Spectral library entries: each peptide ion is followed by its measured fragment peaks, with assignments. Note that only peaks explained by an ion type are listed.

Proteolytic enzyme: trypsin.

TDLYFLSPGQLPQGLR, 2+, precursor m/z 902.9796
175.119 ... 30 (y1+)
217.088 ... 20 (b2+)
330.164 ... 67 (b3+)
493.219 ... 40 (b4+)
553.319 ... 30 (y5-NH3+)
570.330 ... 56 (y5+)
640.312 ... 30 (b5+)
965.546 ... 100 (y9+)
1052.589 ... 80 (y10+)
1312.711 ... 82 (y12+)
1313.732 ... 11 (y12+ 13C)
Confidence in the match: secure

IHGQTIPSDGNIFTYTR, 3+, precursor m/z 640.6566
120.081 ... 5 (immonium F)
251.147 ... 7 (b2+)
308.173 ... 5 (b3+)
357.145 ... 5 (int PSDG)
436.225 ... 8 (b4+)
439.221 ... 11 (y3+)
471.184 ... 15 (int PSDGN)
519.266 ... 12 (b5-H2O+)
537.271 ... 21 (b5+)
540.277 ... 33 (y4+)
584.263 ... 9 (int PSDGNI)
622.357 ... 10 (a6+)
632.354 ... 26 (b6-H2O+)
635.809 ... 26 (y11++)
636.322 ... 5 (y11++ 13C)
650.361 ... 51 (b6+)
669.331 ... 7 (y5-H2O+)
687.344 ... 100 (y5+)
800.435 ... 14 (y6+)
914.471 ... 8 (y7+)
949.476 ... 5 (b9+)
954.471 ... 5 (y8-NH3+)
971.484 ... 9 (y8+)
1006.485 ... 8 (b10+)
1086.524 ... 12 (y9+)
1120.533 ... 30 (b11+)
1156.544 ... 7 (y10-NH3+)
1173.554 ... 16 (y10+)
1215.605 ... 5 (b12-H2O+)
1233.616 ... 5 (b12+)
1253.560 ... 10 (y11-NH3+)
1270.587 ... 28 (y11+)
Confidence in the match: secure